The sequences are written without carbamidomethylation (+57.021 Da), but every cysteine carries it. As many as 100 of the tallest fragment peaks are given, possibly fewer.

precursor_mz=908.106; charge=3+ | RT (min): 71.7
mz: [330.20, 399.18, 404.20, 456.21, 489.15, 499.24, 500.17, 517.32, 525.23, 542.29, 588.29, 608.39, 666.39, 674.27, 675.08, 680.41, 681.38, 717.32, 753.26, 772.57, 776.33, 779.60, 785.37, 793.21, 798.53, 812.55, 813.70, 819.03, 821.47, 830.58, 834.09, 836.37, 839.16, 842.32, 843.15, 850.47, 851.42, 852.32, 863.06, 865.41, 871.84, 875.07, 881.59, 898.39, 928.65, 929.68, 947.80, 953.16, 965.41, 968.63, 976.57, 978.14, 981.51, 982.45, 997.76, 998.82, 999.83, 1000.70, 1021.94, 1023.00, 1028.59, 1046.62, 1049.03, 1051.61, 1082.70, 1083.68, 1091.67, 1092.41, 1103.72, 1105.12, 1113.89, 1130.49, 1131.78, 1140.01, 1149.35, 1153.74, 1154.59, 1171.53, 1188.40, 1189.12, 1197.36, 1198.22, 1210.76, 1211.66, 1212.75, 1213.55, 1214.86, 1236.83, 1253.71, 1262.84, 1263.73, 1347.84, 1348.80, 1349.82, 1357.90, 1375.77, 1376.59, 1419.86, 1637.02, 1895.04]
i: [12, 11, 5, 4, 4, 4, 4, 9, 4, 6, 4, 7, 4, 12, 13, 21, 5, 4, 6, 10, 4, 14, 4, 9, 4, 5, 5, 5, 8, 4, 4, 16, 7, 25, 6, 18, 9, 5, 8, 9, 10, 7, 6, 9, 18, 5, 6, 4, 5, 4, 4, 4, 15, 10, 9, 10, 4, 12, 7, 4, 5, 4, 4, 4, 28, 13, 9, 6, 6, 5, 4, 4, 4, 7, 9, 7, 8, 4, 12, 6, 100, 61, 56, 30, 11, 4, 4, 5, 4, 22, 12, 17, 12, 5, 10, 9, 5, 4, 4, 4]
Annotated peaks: 404.20 y4 | 517.32 y5 +L | 680.41 y6 +Y | 779.60 y7 +V | 850.47 y8 +A | 1082.70 y10 +TM | 1153.74 y11 +A | 1210.76 y12 +G | 1347.84 y13 +H | 674.27 y13++ | 1637.02 y16 +FAA | 819.03 y16++ | 898.39 y18++ +AS | 947.80 y19++ +V | 1197.36 y24++ | 1262.84 y25++ +M | 842.32 y25+++ | 330.20 b3 +TPM | 542.29 b5 +PD | 928.65 b9 | 1375.77 b14 | 871.84 b18++ | 1103.72 b22++ | 1188.40 y24-H2O++ | 981.51 y9 or b10-H2O | 681.38 y6 M+1 | 851.42 y8 M+1 | 929.68 b9 M+1 | 1083.68 y10 M+1 | 1211.66 y12 M+1 | 1348.80 y13 M+1 | 1376.59 b14 M+1
Possible identities:
* TPMPDGETVASFAAHGATMAVYLSAAR: firm, 99%
Calculated mass: 2721.2891 Da
Matched intensity: 53%
Cleavages seen: 16 of 26
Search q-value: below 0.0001
From protein: Tetrapyrrole methylase, putative precorrin-3 methylase, CbiF (H641_08797, U1GEG9)
Residues: 220-246
Taxon: Cutibacterium granulosum
Neutral mass: 2721.296 Da

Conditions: organism=Cutibacterium granulosum DSM 20700. Digested with trypsin. MS2 spectra: CID, acquired on Orbitrap Fusion Lumos. Fragments were measured at unit resolution, so match them within 0.5 m/z.